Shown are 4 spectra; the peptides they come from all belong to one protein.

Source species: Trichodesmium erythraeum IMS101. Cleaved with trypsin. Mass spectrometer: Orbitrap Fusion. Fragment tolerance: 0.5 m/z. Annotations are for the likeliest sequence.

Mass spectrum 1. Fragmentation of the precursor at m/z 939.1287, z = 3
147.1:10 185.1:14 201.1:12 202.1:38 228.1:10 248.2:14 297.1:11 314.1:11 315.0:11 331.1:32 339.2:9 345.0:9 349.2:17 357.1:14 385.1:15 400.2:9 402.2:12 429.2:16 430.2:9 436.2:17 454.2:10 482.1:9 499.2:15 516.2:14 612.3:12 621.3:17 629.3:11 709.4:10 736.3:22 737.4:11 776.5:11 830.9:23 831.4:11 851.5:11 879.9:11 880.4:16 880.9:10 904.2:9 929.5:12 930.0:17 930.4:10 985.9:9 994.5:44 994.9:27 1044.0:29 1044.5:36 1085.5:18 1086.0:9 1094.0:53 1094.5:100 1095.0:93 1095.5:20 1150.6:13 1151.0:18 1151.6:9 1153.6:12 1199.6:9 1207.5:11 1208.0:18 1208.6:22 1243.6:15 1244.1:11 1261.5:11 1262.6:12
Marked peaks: y1 +K = 147.1 | y2 +T = 248.2 | y3 +T = 349.2 | y4 +S = 436.2 | y6 +NA = 621.3 | y7 +D = 736.3 | y8 +D = 851.5 | y12 = 1261.5 | y13++ +R = 709.4 | y15++ +NQ = 830.9 | y16++ +V = 880.4 | y17++ +V = 930.0 | y18++ +E = 994.5 | y19++ +V = 1044.0 | y20++ +T = 1094.5 | y21++ +I = 1151.0 | y22++ +N = 1207.5 | b2 +SN = 202.1 | b3 +E = 331.1 | b4 +A = 402.2 | b5 +N = 516.2 | b6 +I = 629.3 | b2-NH3 = 185.1 | b3-NH3 = 314.1 | b4-NH3 = 385.1 | b5-NH3 = 499.2 | b6-NH3 = 612.3 | y12-H2O or y23++ = 1243.6 | y7 isotope = 737.4
Proposed sequence: SNEANITVEVVNQRPEAIDDNASTTK (confident)

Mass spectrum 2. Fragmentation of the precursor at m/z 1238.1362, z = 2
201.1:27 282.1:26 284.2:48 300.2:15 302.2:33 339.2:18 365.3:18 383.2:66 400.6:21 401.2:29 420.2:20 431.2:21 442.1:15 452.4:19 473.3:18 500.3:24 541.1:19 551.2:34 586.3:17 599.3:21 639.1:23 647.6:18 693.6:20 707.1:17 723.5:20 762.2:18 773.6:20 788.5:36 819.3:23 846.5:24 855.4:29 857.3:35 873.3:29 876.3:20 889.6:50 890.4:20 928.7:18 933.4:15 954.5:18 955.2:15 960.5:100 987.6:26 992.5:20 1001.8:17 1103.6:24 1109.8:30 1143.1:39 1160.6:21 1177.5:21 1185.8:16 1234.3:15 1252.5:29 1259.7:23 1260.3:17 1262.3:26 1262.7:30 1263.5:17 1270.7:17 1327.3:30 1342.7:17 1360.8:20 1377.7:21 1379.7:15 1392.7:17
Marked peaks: y4 = 473.3 | y5 +I = 586.3 | y7 +TT = 788.5 | y8 +T = 889.6 | y9 +A = 960.5 | y12 +SNT = 1262.7 | y13 +D = 1377.7 | b2 +TV = 201.1 | b3 +T = 302.2 | b4 +V = 401.2 | b5 +V = 500.3 | b6 +V = 599.3 | b3-H2O = 284.2 | b4-H2O = 383.2
Proposed sequence: TVTVVVNDGNVDSNTATTTINIAR (confident)

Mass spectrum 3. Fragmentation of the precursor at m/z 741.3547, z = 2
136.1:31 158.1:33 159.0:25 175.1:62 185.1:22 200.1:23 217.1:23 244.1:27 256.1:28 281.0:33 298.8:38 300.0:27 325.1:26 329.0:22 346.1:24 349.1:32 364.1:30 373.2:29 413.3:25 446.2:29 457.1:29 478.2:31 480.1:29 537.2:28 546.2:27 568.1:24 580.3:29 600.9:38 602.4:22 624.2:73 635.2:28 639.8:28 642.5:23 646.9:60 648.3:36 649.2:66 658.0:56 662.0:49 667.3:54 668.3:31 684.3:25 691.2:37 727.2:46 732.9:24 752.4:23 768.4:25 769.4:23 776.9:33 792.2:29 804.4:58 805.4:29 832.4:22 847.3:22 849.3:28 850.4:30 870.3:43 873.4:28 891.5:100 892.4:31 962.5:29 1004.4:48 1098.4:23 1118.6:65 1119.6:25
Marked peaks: y1 +R = 175.1 | y4 +YIE = 580.3 | y5 +S = 667.3 | y6 +H = 804.4 | y7 +S = 891.5 | y7++ = 446.2 | y8 +I = 1004.4 | y9 +N = 1118.6 | b2 +(ac)-SS = 217.1 | b3 +F = 364.1 | b4 +N = 478.2 | y7-H2O = 873.4 | b3-H2O = 346.1 | imm Y = 136.1 | y6 isotope = 805.4 | y7 isotope = 892.4 | y9 isotope = 1119.6
Proposed sequence: (ac)-SSFNISHSYIER (confident)

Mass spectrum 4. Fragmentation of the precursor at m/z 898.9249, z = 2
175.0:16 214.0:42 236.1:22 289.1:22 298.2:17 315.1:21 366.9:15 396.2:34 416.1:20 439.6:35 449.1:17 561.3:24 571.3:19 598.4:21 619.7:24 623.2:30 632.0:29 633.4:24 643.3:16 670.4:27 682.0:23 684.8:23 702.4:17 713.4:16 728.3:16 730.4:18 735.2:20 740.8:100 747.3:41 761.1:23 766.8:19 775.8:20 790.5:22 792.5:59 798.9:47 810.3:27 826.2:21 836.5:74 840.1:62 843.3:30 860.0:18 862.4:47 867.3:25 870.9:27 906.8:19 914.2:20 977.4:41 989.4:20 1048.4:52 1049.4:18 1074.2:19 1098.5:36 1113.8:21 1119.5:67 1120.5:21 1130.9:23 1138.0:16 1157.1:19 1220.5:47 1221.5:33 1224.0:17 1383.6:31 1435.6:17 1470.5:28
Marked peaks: y1 +R = 175.0 | y2 +N = 289.1 | y6 = 633.4 | y7 +N = 747.3 | y8 +D = 862.4 | y9 +D = 977.4 | y10 +A = 1048.4 | y11 +A = 1119.5 | y12 +T = 1220.5 | y13 +Y = 1383.6 | y14 +S = 1470.5 | y15++ +I = 792.5 | b2 +VN = 214.0 | y7-NH3 = 730.4 | b4-H2O = 396.2 | y10 isotope = 1049.4 | y11 isotope = 1120.5
Proposed sequence: VNISYTAADDNGSISNR (confident)

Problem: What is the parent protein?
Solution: Hemolysin-type calcium-binding region (Tery_3470, Q10YW4).